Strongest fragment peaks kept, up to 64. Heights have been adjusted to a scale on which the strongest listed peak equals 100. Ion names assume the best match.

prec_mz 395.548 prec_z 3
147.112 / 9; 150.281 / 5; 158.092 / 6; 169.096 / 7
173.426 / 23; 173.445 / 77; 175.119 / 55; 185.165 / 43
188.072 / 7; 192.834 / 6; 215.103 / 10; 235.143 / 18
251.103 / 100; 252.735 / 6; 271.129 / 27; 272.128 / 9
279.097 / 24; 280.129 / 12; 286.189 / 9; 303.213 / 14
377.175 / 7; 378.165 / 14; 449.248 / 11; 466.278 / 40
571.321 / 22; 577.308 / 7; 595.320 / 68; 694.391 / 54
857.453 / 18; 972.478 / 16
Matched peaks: int. DY-CO (251.10) | y4 (595.32) | y1 (175.12) | y5 (694.39) | a2 (185.17) | y3 (466.28) | int. DY (279.10) | y6 (857.45) | y7 (972.48) | y2 (303.21) | int. VDY (378.17) | y3-NH3 (449.25) | int. VD (215.10) | y2-NH3 (286.19) | y4-H2O (577.31) | y1-NH3 (158.09)
Putative IDs:
1. LVDYVEYKR - 0.99
Mods: none
Formula: C55H85N13O16
Matched intensity: 68%
Bonds covered: 7 of 8
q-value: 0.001
Protein's organism: Clostridioides difficile
Observed mass: 1183.622 Da

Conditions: The analysed material came from Clostridioides difficile 630. Bait RNAs coupled to adaptor-biotin streptavidin Dynabeads M-270; lysate applied, washed, eluted with LDS sample buffer; LC-MS/MS on Orbitrap Fusion. Recorded for this sample: strain: 630; material: cell lysate; extract: RNA-bait pull-down eluate (streptavidin beads). The protein sample was treated with trypsin for digestion. Instrument: Orbitrap Fusion (fragmentation by HCD).